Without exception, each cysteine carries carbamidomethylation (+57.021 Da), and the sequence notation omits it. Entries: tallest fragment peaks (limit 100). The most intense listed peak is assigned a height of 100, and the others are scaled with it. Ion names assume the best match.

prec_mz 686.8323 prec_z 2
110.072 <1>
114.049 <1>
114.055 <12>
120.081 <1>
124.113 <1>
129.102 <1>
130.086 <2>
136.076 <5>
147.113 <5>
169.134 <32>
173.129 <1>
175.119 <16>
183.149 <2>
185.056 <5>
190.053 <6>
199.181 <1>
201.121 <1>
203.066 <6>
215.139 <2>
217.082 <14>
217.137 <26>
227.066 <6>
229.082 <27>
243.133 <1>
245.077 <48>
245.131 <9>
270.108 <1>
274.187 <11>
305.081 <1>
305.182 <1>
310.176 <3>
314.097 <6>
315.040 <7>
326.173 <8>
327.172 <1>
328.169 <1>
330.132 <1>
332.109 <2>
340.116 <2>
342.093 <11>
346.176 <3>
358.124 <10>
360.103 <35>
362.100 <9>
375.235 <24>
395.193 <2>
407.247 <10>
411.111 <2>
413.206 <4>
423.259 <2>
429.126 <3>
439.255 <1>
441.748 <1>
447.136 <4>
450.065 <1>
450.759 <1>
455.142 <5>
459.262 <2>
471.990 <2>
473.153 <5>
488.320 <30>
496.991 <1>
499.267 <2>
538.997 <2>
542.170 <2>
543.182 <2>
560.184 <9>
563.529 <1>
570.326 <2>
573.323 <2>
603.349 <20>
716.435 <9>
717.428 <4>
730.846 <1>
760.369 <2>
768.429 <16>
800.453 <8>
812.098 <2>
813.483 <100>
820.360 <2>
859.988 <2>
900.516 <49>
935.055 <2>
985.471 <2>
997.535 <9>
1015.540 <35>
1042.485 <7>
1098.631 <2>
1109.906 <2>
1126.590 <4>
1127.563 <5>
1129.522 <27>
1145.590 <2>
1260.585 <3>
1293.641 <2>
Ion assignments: 175.119 y1, 274.187 y2, 375.235 y3, 488.320 y4, 603.349 y5, 716.435 y6, 813.483 y7, 407.247 y7^2, 900.516 y8, 450.759 y8^2, 1015.540 y9, 997.535 y9-H2O, 499.267 y9-H2O^2, 173.129 int. TV-CO, 185.056 int. DS-H2O, 201.121 int. TV, 203.066 int. DS, 215.139 int. LT, 326.173 int. PLD, 413.206 int. DSPL, 439.255 int. PLDL
Likeliest peptide: (carb)-ADQDSPLDLTVR
Certainty: 0.90
Other possibilities: none in contention
Modified residues: carbamylation on the N-terminus | Molecular formula: C56H93N17O23 | Precursor mass error: -9.4 ppm | Share of listed intensity explained: 44% | Backbone bonds with an ion: 9 of 11 | Protein: Ligand-dependent corepressor (LCOR, Q96JN0) | Stretches of unproven order: A1-Q3

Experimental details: organism=Homo sapiens. Precursor fragmentation: HCD.